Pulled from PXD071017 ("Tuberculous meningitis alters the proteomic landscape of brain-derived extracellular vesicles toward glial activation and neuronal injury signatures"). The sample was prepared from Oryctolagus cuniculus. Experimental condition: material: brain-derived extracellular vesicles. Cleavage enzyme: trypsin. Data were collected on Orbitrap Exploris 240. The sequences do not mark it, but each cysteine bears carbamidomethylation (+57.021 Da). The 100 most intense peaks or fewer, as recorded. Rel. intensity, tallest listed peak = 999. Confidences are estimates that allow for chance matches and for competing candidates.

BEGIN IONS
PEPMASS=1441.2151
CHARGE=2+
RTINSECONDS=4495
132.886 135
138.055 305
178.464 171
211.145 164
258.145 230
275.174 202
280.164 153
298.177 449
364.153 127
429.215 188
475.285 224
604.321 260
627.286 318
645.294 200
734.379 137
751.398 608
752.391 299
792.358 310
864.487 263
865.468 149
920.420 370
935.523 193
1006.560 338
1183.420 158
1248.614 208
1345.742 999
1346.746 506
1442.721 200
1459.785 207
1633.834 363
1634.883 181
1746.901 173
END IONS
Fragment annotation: 275.174 (y2 +QK), 475.285 (y4 +SI), 604.321 (y5 +E), 751.398 (y6 +F), 864.487 (y7 +I), 935.523 (y8 +A), 1006.560 (y9 +A), 1345.742 (y12 +PEL), 1459.785 (y13 +N), 1633.834 (y15 +SS), 1746.901 (y16 +I), 298.177 (b3 +SPL), 429.215 (b4 +M), 645.294 (b6 +SE), 792.358 (b7 +F), 920.420 (b8 +Q), 1248.614 (b11 +SQI), 258.145 (y2-NH3), 734.379 (y6-NH3), 865.468 (y16-NH3²⁺), 280.164 (b3-H2O), 627.286 (b6-H2O), 211.145 (internal-PL), 364.153 (internal-SEF), 1346.746 (y12 isotope)
Proposed peptides:
1) SPLMSEFQSQISSNPELAAIFESIQK (confidence 99%)
Mods: none
Molecular formula: C127H201N31O43S
Explained intensity: 84%
Bonds covered: 16 of 25
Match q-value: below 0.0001
From protein: Cullin associated and neddylation dissociated 1 (CAND1, G1SN14)
Residues: 1169-1194